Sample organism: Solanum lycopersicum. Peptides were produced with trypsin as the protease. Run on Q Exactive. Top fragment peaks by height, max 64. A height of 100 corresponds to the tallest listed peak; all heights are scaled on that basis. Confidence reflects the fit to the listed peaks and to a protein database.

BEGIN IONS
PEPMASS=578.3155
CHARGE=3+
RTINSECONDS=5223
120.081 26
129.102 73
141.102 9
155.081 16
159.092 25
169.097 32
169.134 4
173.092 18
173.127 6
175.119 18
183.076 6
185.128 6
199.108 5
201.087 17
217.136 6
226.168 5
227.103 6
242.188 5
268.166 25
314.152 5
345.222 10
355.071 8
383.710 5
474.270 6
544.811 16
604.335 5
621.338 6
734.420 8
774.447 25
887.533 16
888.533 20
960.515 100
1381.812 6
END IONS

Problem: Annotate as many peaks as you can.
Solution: {"y1 +R": 175.119, "y3 +GL": 345.222, "y4 +E": 474.270, "y5 +F": 621.338, "y6 +L": 734.420, "y8 +PE": 960.515, "y9++ +K": 544.811, "b2 +EA": 201.087, "b2-H2O": 183.076, "a2": 173.092, "internal AL": 185.128, "internal PE-CO": 199.108, "internal PE": 227.103, "internal LK": 242.188, "imm F": 120.081}

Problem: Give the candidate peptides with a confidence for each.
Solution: EALMSLKPELFEGLR (very high)